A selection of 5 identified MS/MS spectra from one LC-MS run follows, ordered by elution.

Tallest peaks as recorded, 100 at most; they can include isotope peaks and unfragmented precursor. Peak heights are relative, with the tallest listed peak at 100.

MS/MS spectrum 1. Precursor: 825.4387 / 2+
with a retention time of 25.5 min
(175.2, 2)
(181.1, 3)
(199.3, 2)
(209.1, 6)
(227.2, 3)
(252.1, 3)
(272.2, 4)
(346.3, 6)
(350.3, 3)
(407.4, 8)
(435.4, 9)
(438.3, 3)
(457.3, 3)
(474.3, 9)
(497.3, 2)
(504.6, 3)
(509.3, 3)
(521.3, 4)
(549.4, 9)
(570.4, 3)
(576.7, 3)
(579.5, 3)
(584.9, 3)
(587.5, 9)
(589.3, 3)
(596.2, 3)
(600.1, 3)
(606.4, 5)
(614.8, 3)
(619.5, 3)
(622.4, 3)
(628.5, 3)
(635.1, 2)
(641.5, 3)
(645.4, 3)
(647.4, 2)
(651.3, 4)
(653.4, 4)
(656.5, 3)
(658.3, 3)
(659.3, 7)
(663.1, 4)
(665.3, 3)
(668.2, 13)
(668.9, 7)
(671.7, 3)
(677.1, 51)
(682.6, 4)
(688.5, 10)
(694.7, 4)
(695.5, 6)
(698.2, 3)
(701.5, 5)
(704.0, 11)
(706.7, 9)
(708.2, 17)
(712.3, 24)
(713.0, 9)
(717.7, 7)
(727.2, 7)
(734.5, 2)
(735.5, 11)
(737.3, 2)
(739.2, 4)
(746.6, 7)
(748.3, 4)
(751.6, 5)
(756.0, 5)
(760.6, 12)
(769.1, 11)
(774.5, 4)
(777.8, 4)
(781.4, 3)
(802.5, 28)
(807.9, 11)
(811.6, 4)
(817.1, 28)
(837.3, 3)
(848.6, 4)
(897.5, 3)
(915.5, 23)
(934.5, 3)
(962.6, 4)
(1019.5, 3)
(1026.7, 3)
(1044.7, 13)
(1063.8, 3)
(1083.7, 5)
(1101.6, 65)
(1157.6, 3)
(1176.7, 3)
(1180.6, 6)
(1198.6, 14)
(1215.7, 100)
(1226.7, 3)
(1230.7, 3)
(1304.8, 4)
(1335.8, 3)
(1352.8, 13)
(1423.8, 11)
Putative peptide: LLAHNGEINTIQGNR
Confidence: firm
Other candidates: none
Ion assignments: 175.2 (y1), 346.3 (y3), 474.3 (y4), 587.5 (y5), 688.5 (y6), 802.5 (y7), 915.5 (y8), 1044.7 (y9), 1101.6 (y10), 1215.7 (y11), 1352.8 (y12), 677.1 (y12(2+)), 1423.8 (y13), 712.3 (y13(2+)), 769.1 (y14(2+)), 227.2 (b2), 435.4 (b4), 549.4 (b5), 606.4 (b6), 735.5 (b7), 848.6 (b8), 962.6 (b9), 1176.7 (b11), 1304.8 (b12), 272.2 (y2-NH3), 457.3 (y4-NH3), 570.4 (y5-NH3), 897.5 (y8-H2O), 1026.7 (y9-H2O), 1083.7 (y10-H2O), 1198.6 (y11-NH3), 1335.8 (y12-NH3), 199.3 (a2), 407.4 (a4)

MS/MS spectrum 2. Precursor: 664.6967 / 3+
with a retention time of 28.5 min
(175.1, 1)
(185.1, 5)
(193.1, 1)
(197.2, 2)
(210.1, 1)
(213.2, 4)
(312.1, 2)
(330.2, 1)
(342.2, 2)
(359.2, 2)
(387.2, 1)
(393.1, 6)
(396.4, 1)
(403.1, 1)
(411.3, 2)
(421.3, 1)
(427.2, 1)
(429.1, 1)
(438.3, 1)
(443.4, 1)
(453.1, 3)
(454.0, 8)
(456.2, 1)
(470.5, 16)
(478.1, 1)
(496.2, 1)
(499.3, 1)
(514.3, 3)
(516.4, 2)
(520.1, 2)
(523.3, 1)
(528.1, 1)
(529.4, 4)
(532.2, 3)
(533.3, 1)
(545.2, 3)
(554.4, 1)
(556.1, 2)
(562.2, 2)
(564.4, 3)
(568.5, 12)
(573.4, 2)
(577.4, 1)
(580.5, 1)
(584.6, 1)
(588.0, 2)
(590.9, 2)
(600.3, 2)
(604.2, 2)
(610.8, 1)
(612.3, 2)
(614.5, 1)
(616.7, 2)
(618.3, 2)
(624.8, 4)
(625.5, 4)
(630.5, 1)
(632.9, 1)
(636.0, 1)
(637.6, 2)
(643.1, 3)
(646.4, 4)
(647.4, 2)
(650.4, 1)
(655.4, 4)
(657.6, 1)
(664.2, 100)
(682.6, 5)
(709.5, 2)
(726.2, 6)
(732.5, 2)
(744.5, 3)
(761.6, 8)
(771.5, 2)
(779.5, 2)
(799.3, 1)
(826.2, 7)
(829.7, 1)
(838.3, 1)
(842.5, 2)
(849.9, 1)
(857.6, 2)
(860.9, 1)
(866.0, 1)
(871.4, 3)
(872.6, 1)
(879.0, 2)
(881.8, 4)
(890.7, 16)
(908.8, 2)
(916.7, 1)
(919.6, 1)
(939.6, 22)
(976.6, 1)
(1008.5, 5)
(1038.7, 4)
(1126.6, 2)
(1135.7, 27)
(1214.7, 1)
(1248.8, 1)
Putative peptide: IVEEASDIPVPANKPVTGR
Confidence: firm
Other candidates: none
Ion assignments: 175.1 (y1), 529.4 (y5), 657.6 (y6), 771.5 (y7), 939.6 (y9), 470.5 (y9(2+)), 1038.7 (y10), 1135.7 (y11), 568.5 (y11(2+)), 1248.8 (y12), 624.8 (y12(2+)), 682.6 (y13(2+)), 726.2 (y14(2+)), 761.6 (y15(2+)), 826.2 (y16(2+)), 890.7 (y17(2+)), 213.2 (b2), 744.5 (b7), 857.6 (b8), 732.5 (b14(2+))

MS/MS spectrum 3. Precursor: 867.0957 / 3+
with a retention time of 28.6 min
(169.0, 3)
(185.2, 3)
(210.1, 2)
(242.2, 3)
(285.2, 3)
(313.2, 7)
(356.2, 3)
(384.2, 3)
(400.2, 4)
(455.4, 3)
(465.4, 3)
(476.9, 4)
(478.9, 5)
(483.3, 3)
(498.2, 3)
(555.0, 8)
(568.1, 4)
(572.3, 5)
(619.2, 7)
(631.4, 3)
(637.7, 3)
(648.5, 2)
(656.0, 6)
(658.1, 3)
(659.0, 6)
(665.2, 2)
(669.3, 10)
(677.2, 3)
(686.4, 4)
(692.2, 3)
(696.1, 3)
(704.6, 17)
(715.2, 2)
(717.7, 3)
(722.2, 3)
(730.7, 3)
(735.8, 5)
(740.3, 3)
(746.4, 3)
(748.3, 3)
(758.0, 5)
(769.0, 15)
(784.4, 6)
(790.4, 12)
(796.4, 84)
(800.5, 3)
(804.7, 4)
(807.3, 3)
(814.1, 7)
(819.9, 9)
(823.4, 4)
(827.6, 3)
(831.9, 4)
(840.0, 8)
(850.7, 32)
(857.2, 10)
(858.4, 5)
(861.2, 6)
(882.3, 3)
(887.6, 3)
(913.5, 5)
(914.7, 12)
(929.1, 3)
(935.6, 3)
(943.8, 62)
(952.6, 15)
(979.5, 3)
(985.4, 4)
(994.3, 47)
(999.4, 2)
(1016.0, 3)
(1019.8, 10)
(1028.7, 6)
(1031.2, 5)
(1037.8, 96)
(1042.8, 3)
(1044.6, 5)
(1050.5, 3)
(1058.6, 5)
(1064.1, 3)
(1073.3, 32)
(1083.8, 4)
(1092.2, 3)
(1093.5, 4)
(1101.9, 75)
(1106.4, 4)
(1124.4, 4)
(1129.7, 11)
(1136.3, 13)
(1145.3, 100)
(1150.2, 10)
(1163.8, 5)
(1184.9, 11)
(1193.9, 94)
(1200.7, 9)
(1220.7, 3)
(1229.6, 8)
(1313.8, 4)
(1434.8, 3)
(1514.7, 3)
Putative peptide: AAAPSGASTGEYEAVERPPGEAIAAAR
Confidence: firm
Other candidates: none
Ion assignments: 572.3 (y6), 952.6 (y10), 669.3 (y13(2+)), 704.6 (y14(2+)), 769.0 (y15(2+)), 850.7 (y16(2+)), 914.7 (y17(2+)), 943.8 (y18(2+)), 994.3 (y19(2+)), 1037.8 (y20(2+)), 1073.3 (y21(2+)), 1101.9 (y22(2+)), 1145.3 (y23(2+)), 1193.9 (y24(2+)), 796.4 (y24(3+)), 819.9 (y25(3+)), 455.4 (b6), 483.3 (y5-H2O), 1136.3 (y23-H2O(2+)), 1184.9 (y24-H2O(2+) or y24-NH3(2+))

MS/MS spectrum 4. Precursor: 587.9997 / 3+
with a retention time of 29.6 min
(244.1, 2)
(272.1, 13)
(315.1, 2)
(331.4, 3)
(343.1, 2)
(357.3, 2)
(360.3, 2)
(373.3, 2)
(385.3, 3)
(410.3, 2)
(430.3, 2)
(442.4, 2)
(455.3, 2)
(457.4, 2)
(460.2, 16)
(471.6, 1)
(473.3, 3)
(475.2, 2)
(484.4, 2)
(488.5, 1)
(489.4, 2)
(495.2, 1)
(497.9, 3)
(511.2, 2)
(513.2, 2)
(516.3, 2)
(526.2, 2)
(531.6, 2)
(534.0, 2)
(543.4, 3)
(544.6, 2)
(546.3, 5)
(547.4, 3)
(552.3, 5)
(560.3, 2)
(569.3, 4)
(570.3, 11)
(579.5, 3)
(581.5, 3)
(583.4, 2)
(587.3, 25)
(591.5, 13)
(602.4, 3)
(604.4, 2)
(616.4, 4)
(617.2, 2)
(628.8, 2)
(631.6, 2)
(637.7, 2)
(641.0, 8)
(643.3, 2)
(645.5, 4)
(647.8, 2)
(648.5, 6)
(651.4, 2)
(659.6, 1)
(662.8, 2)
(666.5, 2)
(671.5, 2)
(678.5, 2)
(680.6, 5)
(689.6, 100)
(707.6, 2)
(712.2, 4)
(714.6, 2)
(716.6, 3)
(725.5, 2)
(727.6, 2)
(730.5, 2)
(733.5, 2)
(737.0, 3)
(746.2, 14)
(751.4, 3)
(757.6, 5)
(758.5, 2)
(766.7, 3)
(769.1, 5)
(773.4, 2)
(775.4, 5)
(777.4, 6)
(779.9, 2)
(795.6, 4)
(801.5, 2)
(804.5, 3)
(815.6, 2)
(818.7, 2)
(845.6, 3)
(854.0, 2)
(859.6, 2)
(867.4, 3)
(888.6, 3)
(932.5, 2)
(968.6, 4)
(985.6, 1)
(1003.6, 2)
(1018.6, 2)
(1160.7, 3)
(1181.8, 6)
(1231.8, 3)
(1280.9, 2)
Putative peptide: GDVLPVGGVTHKIEAAAK
Confidence: firm
Other candidates: none
Ion assignments: 489.4 (y5), 602.4 (y6), 730.5 (y7), 867.4 (y8), 968.6 (y9), 1181.8 (y12), 591.5 (y12(2+)), 641.0 (y13(2+)), 689.6 (y14(2+)), 460.2 (y14(3+)), 746.2 (y15(2+)), 795.6 (y16(2+)), 272.1 (b3), 385.3 (b4), 581.5 (b6), 1160.7 (b12), 637.7 (b13(2+))

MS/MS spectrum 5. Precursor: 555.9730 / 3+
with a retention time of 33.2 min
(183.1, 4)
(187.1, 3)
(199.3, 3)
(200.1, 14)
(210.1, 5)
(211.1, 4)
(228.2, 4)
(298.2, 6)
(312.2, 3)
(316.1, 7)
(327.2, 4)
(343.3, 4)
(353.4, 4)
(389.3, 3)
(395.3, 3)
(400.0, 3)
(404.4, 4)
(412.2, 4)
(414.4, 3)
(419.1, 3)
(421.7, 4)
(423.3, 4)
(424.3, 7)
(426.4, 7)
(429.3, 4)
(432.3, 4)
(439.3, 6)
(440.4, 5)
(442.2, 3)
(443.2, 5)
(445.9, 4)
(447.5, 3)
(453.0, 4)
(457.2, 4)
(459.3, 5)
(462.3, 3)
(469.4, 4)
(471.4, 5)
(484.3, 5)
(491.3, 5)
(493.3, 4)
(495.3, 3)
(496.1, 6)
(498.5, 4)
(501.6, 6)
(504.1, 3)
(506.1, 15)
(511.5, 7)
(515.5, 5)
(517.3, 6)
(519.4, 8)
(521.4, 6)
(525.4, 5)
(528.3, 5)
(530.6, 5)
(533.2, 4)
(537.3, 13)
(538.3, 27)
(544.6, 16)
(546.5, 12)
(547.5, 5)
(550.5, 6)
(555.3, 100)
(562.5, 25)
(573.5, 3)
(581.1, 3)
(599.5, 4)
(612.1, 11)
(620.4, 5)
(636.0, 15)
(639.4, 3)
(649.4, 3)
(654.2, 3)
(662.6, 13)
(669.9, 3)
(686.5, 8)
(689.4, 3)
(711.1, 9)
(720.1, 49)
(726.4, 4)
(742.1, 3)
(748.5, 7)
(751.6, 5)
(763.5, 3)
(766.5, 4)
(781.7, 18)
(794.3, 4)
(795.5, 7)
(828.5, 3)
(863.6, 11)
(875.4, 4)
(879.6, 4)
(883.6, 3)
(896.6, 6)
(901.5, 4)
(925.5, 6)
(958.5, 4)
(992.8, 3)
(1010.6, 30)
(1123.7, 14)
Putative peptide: NLDTVIFDKTGTLTK
Confidence: firm
Other candidates: none
Ion assignments: 519.4 (y5), 620.4 (y6), 748.5 (y7), 863.6 (y8), 432.3 (y8(2+)), 1010.6 (y9), 506.1 (y9(2+)), 1123.7 (y10), 562.5 (y10(2+)), 612.1 (y11(2+)), 662.6 (y12(2+)), 720.1 (y13(2+)), 228.2 (b2), 711.1 (y13-H2O(2+)), 525.4 (b5-H2O), 639.4 (b6-NH3), 901.5 (b8-NH3), 751.6 (b14-H2O(2+)), 200.1 (a2)

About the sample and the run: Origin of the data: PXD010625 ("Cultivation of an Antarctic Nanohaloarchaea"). Experimental condition: run type: fraction series; organism: Candidatus Nanohaloarchaeum antarcticus with Halorubrum lacusprofundi (enrichment co-culture); material: cells (whole cell protein extract); extract: SDS-PAGE gel slice, in-gel trypsin digest; fraction: gel slice 175-315 kDa. The digestion used trypsin. MS/MS acquired on Orbitrap Fusion Lumos. MS2 resolution: low (0.5 m/z tolerance).